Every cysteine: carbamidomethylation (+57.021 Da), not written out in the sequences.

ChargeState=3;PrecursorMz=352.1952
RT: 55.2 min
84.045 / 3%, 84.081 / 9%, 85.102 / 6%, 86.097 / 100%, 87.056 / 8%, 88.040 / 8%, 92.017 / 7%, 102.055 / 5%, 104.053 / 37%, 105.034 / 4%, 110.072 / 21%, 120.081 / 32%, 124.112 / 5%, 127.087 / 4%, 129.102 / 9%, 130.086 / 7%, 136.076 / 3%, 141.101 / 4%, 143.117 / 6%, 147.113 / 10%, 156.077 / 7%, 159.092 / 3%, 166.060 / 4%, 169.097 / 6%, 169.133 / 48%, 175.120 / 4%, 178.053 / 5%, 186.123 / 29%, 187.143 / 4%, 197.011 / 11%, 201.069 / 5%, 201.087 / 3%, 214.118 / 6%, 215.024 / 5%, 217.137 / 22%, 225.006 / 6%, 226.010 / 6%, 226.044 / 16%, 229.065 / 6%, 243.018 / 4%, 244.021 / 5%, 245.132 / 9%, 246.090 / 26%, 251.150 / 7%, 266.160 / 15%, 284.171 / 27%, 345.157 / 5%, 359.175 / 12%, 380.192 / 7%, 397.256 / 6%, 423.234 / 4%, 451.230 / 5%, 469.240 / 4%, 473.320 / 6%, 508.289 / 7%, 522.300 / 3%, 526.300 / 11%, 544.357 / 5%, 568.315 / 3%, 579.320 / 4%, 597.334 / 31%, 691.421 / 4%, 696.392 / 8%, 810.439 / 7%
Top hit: LMNVAEIHK
Match confidence: 0.99
Next best: none in contention
Mods: none | Chemical formula: C46H79N13O13S | Explained intensity: 64% | Neutral mass: 1053.564 Da | Order taken from the database: L1-M2
Fragment assignments:
m/z 84.045: immonium E-H2O
m/z 84.081: immonium K-NH3
m/z 86.097: immonium L/I
m/z 87.056: immonium N
m/z 102.055: immonium E
m/z 104.053: immonium M
m/z 110.072: immonium H
m/z 129.102: y1-H2O
m/z 130.086: y1-NH3
m/z 147.113: y1
m/z 186.123: internal NV-CO
m/z 201.087: internal AE
m/z 214.118: internal NV
m/z 217.137: a2
m/z 245.132: b2
m/z 246.090: internal MN
m/z 251.150: internal IH
m/z 266.160: y2-H2O
m/z 284.171: y2
m/z 345.157: internal MNV
m/z 359.175: b3
m/z 380.192: internal EIH
m/z 397.256: y3
m/z 451.230: internal AEIH
m/z 508.289: y4-H2O
m/z 526.300: y4
m/z 579.320: y5-H2O
m/z 597.334: y5
m/z 696.392: y6
m/z 810.439: y7

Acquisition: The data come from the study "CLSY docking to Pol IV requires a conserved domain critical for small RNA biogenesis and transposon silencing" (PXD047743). Material from Arabidopsis thaliana was analysed. Recorded for this sample: material: flowers, immunoprecipitated. Protease for the digest: trypsin. Acquired on Q Exactive.